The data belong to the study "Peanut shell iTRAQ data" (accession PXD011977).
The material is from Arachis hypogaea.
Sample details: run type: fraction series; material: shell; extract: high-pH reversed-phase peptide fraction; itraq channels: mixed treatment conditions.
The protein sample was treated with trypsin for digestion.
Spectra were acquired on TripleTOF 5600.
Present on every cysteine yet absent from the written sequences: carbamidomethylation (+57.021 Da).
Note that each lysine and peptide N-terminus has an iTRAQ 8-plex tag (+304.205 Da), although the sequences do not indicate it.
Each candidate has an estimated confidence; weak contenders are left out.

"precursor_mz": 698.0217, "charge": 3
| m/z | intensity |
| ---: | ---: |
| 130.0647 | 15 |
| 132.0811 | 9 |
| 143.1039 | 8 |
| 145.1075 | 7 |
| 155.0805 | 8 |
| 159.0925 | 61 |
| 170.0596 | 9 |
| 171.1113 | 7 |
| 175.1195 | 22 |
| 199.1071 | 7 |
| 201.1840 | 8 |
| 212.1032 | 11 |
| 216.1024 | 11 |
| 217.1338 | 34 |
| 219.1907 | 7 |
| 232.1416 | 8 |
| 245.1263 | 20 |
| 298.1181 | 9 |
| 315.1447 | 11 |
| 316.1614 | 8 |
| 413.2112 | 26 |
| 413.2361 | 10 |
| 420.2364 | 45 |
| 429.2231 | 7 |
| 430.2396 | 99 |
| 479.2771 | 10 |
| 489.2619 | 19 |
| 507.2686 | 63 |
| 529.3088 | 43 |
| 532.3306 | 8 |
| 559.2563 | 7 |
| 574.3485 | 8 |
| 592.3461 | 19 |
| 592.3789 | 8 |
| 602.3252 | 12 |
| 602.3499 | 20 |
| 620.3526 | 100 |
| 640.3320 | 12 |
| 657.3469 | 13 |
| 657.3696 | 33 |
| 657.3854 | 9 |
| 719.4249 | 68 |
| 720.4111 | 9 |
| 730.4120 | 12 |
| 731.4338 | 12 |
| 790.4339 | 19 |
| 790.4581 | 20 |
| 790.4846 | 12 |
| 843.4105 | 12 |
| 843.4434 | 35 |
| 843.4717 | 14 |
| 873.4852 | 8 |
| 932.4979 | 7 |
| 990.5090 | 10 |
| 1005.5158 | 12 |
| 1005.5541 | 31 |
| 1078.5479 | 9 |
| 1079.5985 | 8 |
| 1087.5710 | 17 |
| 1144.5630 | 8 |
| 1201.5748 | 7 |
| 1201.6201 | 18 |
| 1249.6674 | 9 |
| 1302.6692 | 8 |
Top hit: DSIVATGGPFWQVPTGR (prob. 99%)
Matched intensity: 75% | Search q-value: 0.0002 | Neutral mass: 2091.043 Da
What each peak is: 620.3526 b3, 430.2396 y4, 719.4249 b4, 507.2686 b2, 159.0925 imm W, 420.2364 b1, 529.3088 y5, 843.4434 y7, 217.1338 int PF-CO, 657.3696 y6, 1005.5541 b8, 413.2112 y4-NH3, 175.1195 y1, 790.4581 b5, 602.3499 b3-H2O, 245.1263 int PF, 489.2619 b2-H2O, 592.3461 a3, 1201.6201 y11, 1087.5710 y9, 640.3320 y6-NH3, 315.1447 int WQ, 212.1032 int GGP, 990.5090 y8, 479.2771 a2, 1249.6674 b10, 232.1416 y2, 316.1614 y3-NH3, 155.0805 int GP, 1302.6692 y12, 873.4852 b6-H2O, 1144.5630 y10, 171.1113 int VA, 199.1071 int PT